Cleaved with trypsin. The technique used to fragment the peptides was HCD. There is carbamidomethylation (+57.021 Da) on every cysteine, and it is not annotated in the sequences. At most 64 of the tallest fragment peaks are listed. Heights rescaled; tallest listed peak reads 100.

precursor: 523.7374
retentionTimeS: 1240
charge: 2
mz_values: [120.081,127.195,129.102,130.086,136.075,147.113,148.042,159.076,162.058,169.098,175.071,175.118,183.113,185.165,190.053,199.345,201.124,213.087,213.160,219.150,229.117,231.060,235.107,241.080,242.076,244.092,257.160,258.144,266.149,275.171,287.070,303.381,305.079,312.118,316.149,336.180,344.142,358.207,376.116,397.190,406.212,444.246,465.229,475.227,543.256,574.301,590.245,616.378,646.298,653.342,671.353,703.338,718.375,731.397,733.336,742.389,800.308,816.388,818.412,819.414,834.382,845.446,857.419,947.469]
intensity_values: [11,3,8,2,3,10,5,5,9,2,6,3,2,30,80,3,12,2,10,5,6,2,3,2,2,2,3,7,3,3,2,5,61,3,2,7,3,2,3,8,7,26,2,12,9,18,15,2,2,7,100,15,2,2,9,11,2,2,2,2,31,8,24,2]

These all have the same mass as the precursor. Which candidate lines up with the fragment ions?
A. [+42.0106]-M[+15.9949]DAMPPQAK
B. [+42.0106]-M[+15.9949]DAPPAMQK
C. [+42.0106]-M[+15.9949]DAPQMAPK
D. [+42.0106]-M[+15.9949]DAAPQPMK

B = [+42.0106]-M[+15.9949]DAPPAMQK.

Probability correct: 99%
Explained peaks: {"y1": 147.113, "y2": 275.171, "y3": 406.212, "y5": 574.301, "y6": 671.353, "y6^2": 336.180, "y7": 742.389, "y8": 857.419, "b1": 190.053, "b2": 305.079, "b3": 376.116, "y1-18": 129.102, "y1-17": 130.086, "y2-18": 257.160, "y2-17": 258.144, "b2-64": 241.080, "b2-18": 287.070, "b3-64": 312.118, "a1": 162.058, "int. AP": 169.098, "int. APP": 266.149, "int. PPAM": 397.190}